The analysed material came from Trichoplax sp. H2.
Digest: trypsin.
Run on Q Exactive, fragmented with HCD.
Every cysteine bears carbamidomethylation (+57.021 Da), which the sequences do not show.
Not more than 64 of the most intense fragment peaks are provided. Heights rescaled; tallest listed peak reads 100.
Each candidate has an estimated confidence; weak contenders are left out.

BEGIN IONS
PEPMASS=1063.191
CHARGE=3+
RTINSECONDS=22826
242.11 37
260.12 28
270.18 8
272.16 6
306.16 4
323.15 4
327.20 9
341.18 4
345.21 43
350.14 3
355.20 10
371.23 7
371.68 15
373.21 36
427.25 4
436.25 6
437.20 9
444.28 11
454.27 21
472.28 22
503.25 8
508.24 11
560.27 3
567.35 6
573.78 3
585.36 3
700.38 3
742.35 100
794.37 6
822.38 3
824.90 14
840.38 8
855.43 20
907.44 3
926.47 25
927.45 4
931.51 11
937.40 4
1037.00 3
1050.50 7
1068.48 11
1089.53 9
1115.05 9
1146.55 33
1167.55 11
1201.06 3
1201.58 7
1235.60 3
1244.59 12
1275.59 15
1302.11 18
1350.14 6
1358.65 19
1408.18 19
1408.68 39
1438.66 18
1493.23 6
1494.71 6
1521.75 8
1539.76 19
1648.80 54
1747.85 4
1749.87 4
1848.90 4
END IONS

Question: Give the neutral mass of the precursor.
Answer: 3186.551 Da, the result of (m/z minus 1.00728) times 3.

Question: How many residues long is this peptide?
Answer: 30 residues long.

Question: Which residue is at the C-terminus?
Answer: Arginine [R].

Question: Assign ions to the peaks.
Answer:
306.16,y2 +MR
437.20,y3 +M
508.24,y4 +A
323.15,y5^2 +H
742.35,y6 +P
371.68,y6^2
855.43,y7 +L
926.47,y8 +A
1089.53,y9 +Y
1146.55,y10 +G
573.78,y10^2
1275.59,y11 +E
1438.66,y12 +Y
1648.80,y14 +PI
824.90,y14^2
1747.85,y15 +V
1848.90,y16 +T
1037.00,y18^2 +SH
1115.05,y20^2 +GV
1201.06,y22^2 +GD
1244.59,y23^2 +S
1302.11,y24^2 +D
1358.65,y25^2 +L
1408.18,y26^2 +V
1493.23,y28^2 +GI
260.12,b3 +TTG
373.21,b4 +I
472.28,b5 +V
585.36,b6 +L
700.38,b7 +D
1539.76,b16
1235.60,y23-H2O^2
1350.14,y25-NH3^2
242.11,b3-H2O
355.20,b4-H2O
454.27,b5-H2O
567.35,b6-H2O
1521.75,b16-H2O
345.21,a4
444.28,a5
270.18,int(GIV)
272.16,int(TGI)
350.14,int(YEG)
371.23,int(TGIV)
503.25,int(PIYE)
560.27,int(PIYEG)
1408.68,y26^2 13C

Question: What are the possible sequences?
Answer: TTGIVLDSGDGVSHTVPIYEGYALPHAMMR [secure]

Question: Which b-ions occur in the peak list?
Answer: b3, b4, b5, b6, b7 and b16.